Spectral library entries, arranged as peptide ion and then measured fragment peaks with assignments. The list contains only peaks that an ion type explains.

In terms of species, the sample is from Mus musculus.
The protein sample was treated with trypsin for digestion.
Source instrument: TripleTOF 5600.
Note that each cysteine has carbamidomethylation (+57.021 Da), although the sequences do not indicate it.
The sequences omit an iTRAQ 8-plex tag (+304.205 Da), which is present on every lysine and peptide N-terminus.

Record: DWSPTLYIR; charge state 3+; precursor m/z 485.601
	136.075 21 = immonium Y
	159.091 28 = immonium W
	171.113 10 = int PT-CO
	175.119 29 = y1
	181.098 13 = int PT-H2O
	187.145 13 = int TL-CO
	197.128 4 = int TL-H2O
	199.107 7 = int PT
	215.141 8 = int TL
	249.161 17 = int LY-CO
	271.176 10 = y2-NH3
	277.156 8 = int LY
	288.204 7 = y2
	294.182 10 = int PTL-H2O
	312.192 7 = int PTL
	378.204 4 = int TLY
	420.236 100 = b1
	434.240 10 = y3-NH3
	451.264 22 = y3
	475.253 6 = int PTLY
	518.279 6 = y8++
	547.333 5 = y4-NH3
	564.355 26 = y4
	578.320 8 = a2
	606.319 11 = b2
	665.403 35 = y5
	675.333 9 = b3-H2O
	693.344 7 = b3
	744.441 6 = y6-H2O
	762.451 54 = y6
	831.478 4 = y7-H2O
Estimated confidence: 99%

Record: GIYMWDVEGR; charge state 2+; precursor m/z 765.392
	136.074 4 = immonium Y
	158.094 3 = y1-NH3
	159.093 6 = immonium W
	175.119 6 = y1
	215.115 3 = y2-NH3
	232.141 17 = y2
	362.232 23 = b1
	433.153 3 = int MWD
	447.321 7 = a2
	460.250 30 = y4
	475.318 12 = b2
	575.279 5 = y5
	638.379 9 = b3
	761.369 6 = y6
	769.433 6 = b4
	892.404 6 = y7
	1055.456 16 = y8
	1070.527 10 = b6
	1168.554 5 = y9
	1298.630 4 = b8
	1529.773 100 = parent
Estimated confidence: 90%